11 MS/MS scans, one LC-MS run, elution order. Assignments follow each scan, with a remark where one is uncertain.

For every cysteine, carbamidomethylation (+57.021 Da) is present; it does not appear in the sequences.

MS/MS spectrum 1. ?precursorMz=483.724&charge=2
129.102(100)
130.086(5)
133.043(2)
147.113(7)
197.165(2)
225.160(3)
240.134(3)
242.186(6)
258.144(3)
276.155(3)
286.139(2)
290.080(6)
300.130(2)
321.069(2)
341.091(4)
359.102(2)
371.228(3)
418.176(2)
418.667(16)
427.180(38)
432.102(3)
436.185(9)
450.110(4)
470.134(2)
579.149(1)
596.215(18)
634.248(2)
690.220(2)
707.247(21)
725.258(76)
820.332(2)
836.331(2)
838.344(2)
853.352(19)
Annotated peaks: 129.102 [y1-H2O+]; 725.258 [y5+]; 427.180 [y6++]; 707.247 [y5-H2O+]; 853.352 [y6+]; 596.215 [y4+]; 418.667 [y6-NH3++]; 436.185 [y3+]; 147.113 [y1+]; 242.186 [b2+]; 290.080 [internal-EC]; 130.086 [y1-NH3+]; 450.110 [internal-ECC]; 432.102 [internal-ECC-H2O]; 225.160 [b2-NH3+]; 371.228 [b3+]; 276.155 [y2+]; 258.144 [y2-H2O+]; 133.043 [imm. C(cam)]; 418.176 [y3-H2O+]; 820.332 [b6+]; 836.331 [y6-NH3+]; 321.069 [internal-CC]; 579.149 [internal-ECCE]
Peptide matches:
1. LKECCEK [probable]
Cleavages seen: 6 of 6; Observed mass: 965.433 Da

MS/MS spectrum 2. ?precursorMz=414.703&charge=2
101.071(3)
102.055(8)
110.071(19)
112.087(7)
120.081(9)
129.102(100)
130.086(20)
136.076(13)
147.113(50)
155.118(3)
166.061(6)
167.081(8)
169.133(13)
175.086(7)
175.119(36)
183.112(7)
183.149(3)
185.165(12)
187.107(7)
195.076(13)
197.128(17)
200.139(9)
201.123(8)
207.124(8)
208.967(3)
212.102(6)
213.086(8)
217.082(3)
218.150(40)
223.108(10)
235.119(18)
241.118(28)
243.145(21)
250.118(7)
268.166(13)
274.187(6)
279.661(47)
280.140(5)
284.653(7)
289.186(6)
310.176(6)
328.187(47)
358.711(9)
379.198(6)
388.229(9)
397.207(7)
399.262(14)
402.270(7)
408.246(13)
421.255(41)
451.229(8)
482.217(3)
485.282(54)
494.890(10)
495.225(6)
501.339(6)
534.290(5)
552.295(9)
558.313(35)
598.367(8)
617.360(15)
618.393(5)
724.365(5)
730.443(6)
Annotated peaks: none made
Peptide matches: not identified
Observed mass: 827.391 Da

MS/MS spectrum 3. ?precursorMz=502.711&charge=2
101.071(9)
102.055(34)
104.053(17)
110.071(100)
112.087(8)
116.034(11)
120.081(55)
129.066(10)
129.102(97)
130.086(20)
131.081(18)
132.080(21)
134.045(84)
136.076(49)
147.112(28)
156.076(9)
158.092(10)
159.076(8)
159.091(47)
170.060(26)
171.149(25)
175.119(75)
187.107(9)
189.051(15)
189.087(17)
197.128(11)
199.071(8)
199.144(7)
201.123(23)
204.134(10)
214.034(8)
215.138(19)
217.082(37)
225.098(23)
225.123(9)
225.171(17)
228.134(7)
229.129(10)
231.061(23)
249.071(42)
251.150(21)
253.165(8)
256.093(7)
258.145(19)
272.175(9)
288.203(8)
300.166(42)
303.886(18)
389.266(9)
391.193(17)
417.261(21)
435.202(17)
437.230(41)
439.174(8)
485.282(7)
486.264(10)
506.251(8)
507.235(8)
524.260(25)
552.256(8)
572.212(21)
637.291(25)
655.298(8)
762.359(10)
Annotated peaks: none made
Peptide matches: unidentified
Observed mass: 1003.407 Da

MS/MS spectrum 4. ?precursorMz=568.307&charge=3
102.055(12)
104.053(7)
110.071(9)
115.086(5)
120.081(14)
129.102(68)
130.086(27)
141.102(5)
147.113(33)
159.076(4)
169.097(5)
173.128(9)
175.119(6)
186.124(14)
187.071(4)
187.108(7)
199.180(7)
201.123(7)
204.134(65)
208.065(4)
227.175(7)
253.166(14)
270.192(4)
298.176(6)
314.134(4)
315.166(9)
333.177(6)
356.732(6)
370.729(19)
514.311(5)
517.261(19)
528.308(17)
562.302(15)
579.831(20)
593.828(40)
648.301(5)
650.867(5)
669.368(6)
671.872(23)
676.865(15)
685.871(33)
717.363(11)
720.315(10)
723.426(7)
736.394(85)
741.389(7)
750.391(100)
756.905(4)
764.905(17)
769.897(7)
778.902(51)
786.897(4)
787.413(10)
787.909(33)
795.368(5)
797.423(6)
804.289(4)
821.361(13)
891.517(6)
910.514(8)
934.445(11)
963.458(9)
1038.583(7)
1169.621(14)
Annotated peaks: 750.391 [b13++]; 129.102 [y1-H2O+]; 204.134 [y2+]; 778.902 [b14++]; 593.828 [b10++]; 147.113 [y1+]; 685.871 [b12++]; 130.086 [y1-NH3+]; 517.261 [y5+]; 370.729 [b6++]; 528.308 [b9++]; 562.302 [prec-H2O+++]; 676.865 [b12-H2O++]; 120.081 [imm. F]; 253.166 [b2-NH3+]; 1169.621 [b10-NH3+]; 186.124 [y2-H2O+]; 102.055 [imm. E]; 717.363 [y13++]; 173.128 [internal-IS-CO]; 315.166 [y3-H2O+]; 963.458 [y9+]; 201.123 [internal-IS]; 187.108 [y2-NH3+]; 1038.583 [b9-NH3+]; 723.426 [b6-NH3+]; 741.389 [b13-H2O++]; 104.053 [imm. M]; 769.897 [b14-H2O++]; 333.177 [y3+]; 891.517 [b8-NH3+]; 141.102 [internal-PA-CO]; 169.097 [internal-PA]; 795.368 [y7+]; 648.301 [y6+]; 314.134 [internal-PSE]; 270.192 [b2+]; 786.897 [y14-NH3++]; 159.076 [internal-EG-CO]; 187.071 [internal-EG]
Peptide matches:
1. LRISNRPAFMPSEGK [possible]
2. LRLSNRPAFMPSEGK [possible]
Observed mass: 1701.899 Da

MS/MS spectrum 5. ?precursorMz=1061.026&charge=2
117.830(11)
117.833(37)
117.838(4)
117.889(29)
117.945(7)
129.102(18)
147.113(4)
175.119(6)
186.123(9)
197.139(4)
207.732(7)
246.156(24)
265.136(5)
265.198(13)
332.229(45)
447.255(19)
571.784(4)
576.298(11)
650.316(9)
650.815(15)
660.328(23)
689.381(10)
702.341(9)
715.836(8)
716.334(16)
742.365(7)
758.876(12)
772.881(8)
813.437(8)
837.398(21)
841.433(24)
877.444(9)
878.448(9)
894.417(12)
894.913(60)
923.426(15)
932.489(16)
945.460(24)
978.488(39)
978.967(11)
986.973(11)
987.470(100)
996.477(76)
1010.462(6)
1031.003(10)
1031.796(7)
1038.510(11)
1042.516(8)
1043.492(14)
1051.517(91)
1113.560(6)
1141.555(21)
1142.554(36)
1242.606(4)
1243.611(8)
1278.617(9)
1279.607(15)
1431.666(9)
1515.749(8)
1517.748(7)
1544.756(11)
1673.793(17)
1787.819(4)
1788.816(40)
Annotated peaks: none made
Peptide matches: none found
Observed mass: 2120.037 Da

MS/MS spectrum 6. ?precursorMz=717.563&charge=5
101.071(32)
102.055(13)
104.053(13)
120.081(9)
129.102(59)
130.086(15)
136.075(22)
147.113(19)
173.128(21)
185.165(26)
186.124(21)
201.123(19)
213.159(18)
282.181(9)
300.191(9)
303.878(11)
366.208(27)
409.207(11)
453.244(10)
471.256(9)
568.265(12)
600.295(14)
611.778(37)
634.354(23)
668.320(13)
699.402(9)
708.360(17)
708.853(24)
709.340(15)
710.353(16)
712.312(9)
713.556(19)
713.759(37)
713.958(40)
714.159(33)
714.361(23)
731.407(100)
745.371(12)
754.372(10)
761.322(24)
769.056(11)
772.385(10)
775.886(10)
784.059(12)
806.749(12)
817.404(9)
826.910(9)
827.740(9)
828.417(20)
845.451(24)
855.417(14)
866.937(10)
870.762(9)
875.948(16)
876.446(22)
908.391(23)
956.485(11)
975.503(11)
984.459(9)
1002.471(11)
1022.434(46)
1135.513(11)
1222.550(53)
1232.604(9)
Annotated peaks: none made
Peptide matches: no reliable match
Observed mass: 3582.779 Da

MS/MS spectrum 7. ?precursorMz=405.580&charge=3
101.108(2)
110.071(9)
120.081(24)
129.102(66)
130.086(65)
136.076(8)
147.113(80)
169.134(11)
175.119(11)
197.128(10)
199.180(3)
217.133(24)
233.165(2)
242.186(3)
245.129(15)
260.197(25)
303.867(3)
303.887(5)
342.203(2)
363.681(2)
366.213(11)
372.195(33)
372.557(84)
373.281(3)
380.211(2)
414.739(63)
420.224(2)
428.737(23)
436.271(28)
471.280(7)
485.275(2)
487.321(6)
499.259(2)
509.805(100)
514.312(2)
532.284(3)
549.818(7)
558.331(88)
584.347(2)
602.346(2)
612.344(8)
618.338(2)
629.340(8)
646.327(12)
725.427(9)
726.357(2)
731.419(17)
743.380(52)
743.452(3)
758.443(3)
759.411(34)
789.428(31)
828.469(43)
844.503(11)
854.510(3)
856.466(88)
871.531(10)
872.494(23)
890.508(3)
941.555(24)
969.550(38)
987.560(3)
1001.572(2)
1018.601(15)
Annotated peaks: 509.805 [y8++]; 558.331 [y9++]; 372.557 [y9+++]; 147.113 [y1+]; 129.102 [y1-H2O+]; 130.086 [y1-NH3+]; 743.380 [internal-PFIRDN]; 436.271 [y7++]; 260.197 [y2+]; 120.081 [imm. F]; 1018.601 [y8+]; 169.134 [a2+]; 871.531 [y7+]; 197.128 [b2+]; 629.340 [internal-PFIRD]; 549.818 [y9-NH3++]; 487.321 [y4+]; 532.284 [internal-FIRD]; 242.186 [y2-H2O+]; 854.510 [y7-NH3+]; 373.281 [y3+]; 758.443 [y6+]; 514.312 [internal-PFIR]; 499.259 [internal-IRDN]; 1001.572 [y8-NH3+]; 602.346 [y5+]; 101.108 [imm. K]
Peptide matches:
1. VPFIRDNLLK [confident]
Cleavages seen: 9 of 9; Observed mass: 1213.718 Da

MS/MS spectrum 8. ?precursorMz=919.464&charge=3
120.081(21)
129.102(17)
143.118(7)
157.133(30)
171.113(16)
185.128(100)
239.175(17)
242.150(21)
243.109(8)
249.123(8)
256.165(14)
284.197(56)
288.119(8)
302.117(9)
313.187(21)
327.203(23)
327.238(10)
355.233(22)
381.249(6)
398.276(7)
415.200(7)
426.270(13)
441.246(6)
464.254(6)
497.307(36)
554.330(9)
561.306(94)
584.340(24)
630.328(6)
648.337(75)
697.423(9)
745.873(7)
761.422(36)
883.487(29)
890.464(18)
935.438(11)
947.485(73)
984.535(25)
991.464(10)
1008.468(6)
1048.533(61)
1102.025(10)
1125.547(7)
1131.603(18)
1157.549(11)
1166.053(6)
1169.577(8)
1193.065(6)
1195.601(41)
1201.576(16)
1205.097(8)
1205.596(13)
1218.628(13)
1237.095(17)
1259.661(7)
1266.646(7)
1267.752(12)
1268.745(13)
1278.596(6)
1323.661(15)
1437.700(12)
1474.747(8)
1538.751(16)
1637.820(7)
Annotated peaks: 185.128 [b2+]; 561.306 [y5+]; 648.337 [y6+]; 947.485 [y9+]; 1048.533 [y10+]; 284.197 [b3+]; 1195.601 [y11+]; 761.422 [y7+]; 497.307 [y5-CH4SO+]; 157.133 [a2+]; 883.487 [y9-CH4SO+]; 984.535 [y10-CH4SO+]; 584.340 [y6-CH4SO+]; 355.233 [b4+]; 242.150 [internal-AVA]; 313.187 [internal-AVAA]; 120.081 [imm. F]; 1131.603 [y11-CH4SO+]; 890.464 [y8+]; 1237.095 [y23++]; 129.102 [y1-H2O+]; 1201.576 [y22++]; 171.113 [internal-AV]; 1538.751 [y15+]; 1323.661 [y13+]; 426.270 [b5+]; 1205.596 [y23-CH4SO++ isotope]; 1218.628 [b11+]; 1437.700 [y14+]; 1157.549 [y21-NH3++]; 1102.025 [y20++]; 327.238 [a4+]; 991.464 [b9+]; 302.117 [internal-PGM[Oxidation]]; 554.330 [b6+]; 697.423 [y7-CH4SO+]; 288.119 [internal-TGE]; 249.123 [internal-FT]; 1205.097 [y23-CH4SO++]; 1474.747 [y15-CH4SO+]; 1169.577 [y22-CH4SO++]; 243.109 [internal-QN]; 398.276 [a5+]; 1266.646 [y12+]; 143.118 [internal-AV-CO]; 415.200 [internal-PGM[Oxidation]I]; 745.873 [b14++]; 1637.820 [y16+]; 1259.661 [y13-CH4SO+]; 464.254 [y4+]; 1166.053 [y21++]; 630.328 [y6-H2O+]; 1193.065 [y22-NH3++]
Peptide matches:
1. IAVAAQNCYKVTNGAFTGEISPGM[Oxidation]IK [confident]
Cleavages seen: 19 of 25; Observed mass: 2755.370 Da

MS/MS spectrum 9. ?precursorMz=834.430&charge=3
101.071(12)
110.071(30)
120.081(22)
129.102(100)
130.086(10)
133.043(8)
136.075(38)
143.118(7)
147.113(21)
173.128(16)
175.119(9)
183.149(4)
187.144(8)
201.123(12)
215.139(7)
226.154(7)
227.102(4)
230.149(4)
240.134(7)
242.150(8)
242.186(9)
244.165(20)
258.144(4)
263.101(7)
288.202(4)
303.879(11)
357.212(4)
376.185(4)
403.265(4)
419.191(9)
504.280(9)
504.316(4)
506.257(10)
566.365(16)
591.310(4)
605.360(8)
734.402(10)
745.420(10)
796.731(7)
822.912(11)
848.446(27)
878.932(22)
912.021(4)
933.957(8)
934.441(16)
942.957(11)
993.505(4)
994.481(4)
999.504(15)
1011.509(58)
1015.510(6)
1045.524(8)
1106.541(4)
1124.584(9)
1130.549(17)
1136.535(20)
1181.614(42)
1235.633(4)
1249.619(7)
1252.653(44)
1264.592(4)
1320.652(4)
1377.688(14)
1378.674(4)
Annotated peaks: 129.102 [y1-H2O+]; 1011.509 [y8+]; 1252.653 [y11+]; 1181.614 [y10+]; 136.075 [imm. Y]; 848.446 [y7+]; 120.081 [imm. F]; 878.932 [y16++]; 147.113 [y1+]; 1136.535 [b10+]; 1130.549 [y20++]; 934.441 [y17-NH3++]; 1377.688 [b13+]; 101.071 [imm. Q]; 942.957 [y17++]; 506.257 [y8++]; 734.402 [y6+]; 130.086 [y1-NH3+]; 745.420 [b6+]; 1124.584 [y9+]; 242.186 [b2+]; 504.280 [b4+]; 605.360 [y5+]; 242.150 [internal-LQ]; 933.957 [y17-H2O++]; 133.043 [imm. C(cam)]; 1249.619 [b11+]; 796.731 [y21+++]; 263.101 [internal-DF]; 1235.633 [y11-NH3+]; 994.481 [y8-NH3+]; 403.265 [y3+]; 258.144 [y2-NH3+]; 1320.652 [b12+]; 357.212 [b3+]; 591.310 [y10++]; 993.505 [y8-H2O+]; 504.316 [y4+]; 376.185 [internal-DFL]; 230.149 [internal-TK]
Peptide matches:
1. IKDFLQGSSCIAGIYNETTKQK [confident]
Cleavages seen: 17 of 21; Observed mass: 2500.268 Da

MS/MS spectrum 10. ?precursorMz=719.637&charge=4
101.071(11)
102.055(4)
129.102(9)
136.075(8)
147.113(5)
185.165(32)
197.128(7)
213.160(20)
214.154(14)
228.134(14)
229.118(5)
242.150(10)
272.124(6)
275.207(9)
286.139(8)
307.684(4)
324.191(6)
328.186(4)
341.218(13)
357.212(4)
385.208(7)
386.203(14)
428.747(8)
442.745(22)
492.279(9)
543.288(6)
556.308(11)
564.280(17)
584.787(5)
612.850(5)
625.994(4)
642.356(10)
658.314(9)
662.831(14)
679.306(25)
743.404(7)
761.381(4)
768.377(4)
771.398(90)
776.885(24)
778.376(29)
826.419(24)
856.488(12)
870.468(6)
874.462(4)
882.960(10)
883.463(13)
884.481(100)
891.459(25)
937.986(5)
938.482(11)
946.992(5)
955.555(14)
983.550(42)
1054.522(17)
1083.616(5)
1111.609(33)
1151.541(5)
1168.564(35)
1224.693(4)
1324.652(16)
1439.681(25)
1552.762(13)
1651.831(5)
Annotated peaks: 884.481 [b8+]; 771.398 [b7+]; 983.550 [b9+]; 1168.564 [y9+]; 1111.609 [b10+]; 185.165 [internal-LV-CO]; 778.376 [y6+]; 1439.681 [y12+]; 891.459 [y7+]; 679.306 [y5+]; 776.885 [y13++]; 826.419 [y14++]; 442.745 [b8++]; 213.160 [internal-LV]; 1054.522 [y8+]; 564.280 [y4+]; 1324.652 [y11+]; 228.134 [internal-VQ]; 386.203 [b7++]; 214.154 [internal-QI-CO]; 662.831 [y11++]; 955.555 [a9+]; 883.463 [y15++ isotope]; 1552.762 [y13+]; 341.218 [internal-LVQ]; 856.488 [a8+]; 938.482 [y16-NH3++]; 101.071 [imm. Q]; 556.308 [b10++]; 882.960 [y15++]; 642.356 [b6+]; 242.150 [internal-QI]; 492.279 [b9++]; 129.102 [y1-H2O+]; 275.207 [y2+]; 286.139 [internal-IDG]; 136.075 [imm. Y]; 385.208 [internal-VIDG]; 743.404 [a7+]; 543.288 [b5+]; 272.124 [internal-DGV]; 147.113 [y1+]; 1083.616 [a10+]; 1651.831 [y14+]; 1151.541 [y9-NH3+]; 584.787 [y9++]; 229.118 [internal-EV]; 937.986 [y16-H2O++]; 612.850 [b11++]; 946.992 [y16++]; 328.186 [internal-VID]; 1224.693 [b11+]; 102.055 [imm. E]; 768.377 [y13-NH3++]
Peptide matches:
1. IGRSEVELVQIVIDGVNYLVDCEKK [confident]
Cleavages seen: 18 of 24; Observed mass: 2874.519 Da

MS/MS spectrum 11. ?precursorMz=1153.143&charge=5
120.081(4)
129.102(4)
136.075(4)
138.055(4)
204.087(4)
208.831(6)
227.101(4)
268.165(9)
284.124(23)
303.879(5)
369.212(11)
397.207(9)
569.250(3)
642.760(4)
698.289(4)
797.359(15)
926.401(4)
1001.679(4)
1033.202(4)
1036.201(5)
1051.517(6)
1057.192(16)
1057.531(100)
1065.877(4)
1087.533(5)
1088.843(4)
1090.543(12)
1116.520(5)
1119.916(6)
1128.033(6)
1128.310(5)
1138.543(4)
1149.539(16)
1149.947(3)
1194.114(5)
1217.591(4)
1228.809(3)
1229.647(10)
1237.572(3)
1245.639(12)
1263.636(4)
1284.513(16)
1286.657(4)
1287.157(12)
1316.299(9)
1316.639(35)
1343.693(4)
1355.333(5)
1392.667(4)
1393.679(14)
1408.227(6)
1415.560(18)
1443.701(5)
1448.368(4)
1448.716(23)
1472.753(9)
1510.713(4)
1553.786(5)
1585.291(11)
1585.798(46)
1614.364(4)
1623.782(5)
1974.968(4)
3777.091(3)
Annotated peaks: none made
Peptide matches: no reliable match
Observed mass: 5760.679 Da

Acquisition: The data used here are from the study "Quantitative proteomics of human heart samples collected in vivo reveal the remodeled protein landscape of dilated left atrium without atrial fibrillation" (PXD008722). Sampled organism(s): Homo sapiens. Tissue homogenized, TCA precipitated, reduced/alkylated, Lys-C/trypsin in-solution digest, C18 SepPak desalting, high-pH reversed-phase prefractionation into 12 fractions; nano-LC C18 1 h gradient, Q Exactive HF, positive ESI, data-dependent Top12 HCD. Experimental condition: material: right atrium biopsy; clinical group: mitral valve regurgitation; fraction: 5. Proteolysis was carried out with trypsin. Fragmentation technique: HCD.